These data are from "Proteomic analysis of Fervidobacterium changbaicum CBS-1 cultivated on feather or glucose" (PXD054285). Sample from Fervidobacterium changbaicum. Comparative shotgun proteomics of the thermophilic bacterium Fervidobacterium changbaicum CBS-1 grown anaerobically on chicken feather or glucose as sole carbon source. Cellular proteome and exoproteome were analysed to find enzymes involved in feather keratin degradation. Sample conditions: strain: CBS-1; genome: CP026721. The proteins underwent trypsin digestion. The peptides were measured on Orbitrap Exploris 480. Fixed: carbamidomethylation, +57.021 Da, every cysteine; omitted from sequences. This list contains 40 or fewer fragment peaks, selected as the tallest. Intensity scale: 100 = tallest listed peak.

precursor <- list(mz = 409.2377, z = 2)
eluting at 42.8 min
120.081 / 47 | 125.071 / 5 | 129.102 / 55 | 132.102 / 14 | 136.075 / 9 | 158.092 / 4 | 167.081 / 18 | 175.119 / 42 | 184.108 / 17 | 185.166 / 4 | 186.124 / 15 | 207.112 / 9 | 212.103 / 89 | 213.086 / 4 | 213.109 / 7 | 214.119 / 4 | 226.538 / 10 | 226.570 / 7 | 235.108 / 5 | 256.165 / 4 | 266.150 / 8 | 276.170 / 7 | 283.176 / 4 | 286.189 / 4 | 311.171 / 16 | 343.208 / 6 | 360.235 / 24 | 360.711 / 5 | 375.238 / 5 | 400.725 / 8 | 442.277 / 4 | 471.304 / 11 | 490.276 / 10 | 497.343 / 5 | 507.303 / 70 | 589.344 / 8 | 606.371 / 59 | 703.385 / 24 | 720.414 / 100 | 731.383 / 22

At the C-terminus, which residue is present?
Arginine, symbol R.

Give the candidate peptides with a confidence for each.
PNVFGKR (0.99)

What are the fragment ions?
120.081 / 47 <imm F> | 125.071 / 5 <unassigned> | 129.102 / 55 <unassigned> | 132.102 / 14 <unassigned> | 136.075 / 9 <unassigned> | 158.092 / 4 <y1-NH3> | 167.081 / 18 <unassigned> | 175.119 / 42 <y1> | 184.108 / 17 <a2> | 185.166 / 4 <unassigned> | 186.124 / 15 <int(GK)> | 207.112 / 9 <unassigned> | 212.103 / 89 <b2> | 213.086 / 4 <unassigned> | 213.109 / 7 <b2 iso1> | 214.119 / 4 <int(NV)> | 226.538 / 10 <unassigned> | 226.570 / 7 <unassigned> | 235.108 / 5 <unassigned> | 256.165 / 4 <unassigned> | 266.150 / 8 <unassigned> | 276.170 / 7 <unassigned> | 283.176 / 4 <a3> | 286.189 / 4 <y2-NH3> | 311.171 / 16 <b3> | 343.208 / 6 <y3-NH3> | 360.235 / 24 <y3> | 360.711 / 5 <y6 2+> | 375.238 / 5 <unassigned> | 400.725 / 8 <precursor-NH3 2+> | 442.277 / 4 <unassigned> | 471.304 / 11 <unassigned> | 490.276 / 10 <y4-NH3> | 497.343 / 5 <unassigned> | 507.303 / 70 <y4> | 589.344 / 8 <y5-NH3> | 606.371 / 59 <y5> | 703.385 / 24 <y6-NH3> | 720.414 / 100 <y6> | 731.383 / 22 <unassigned>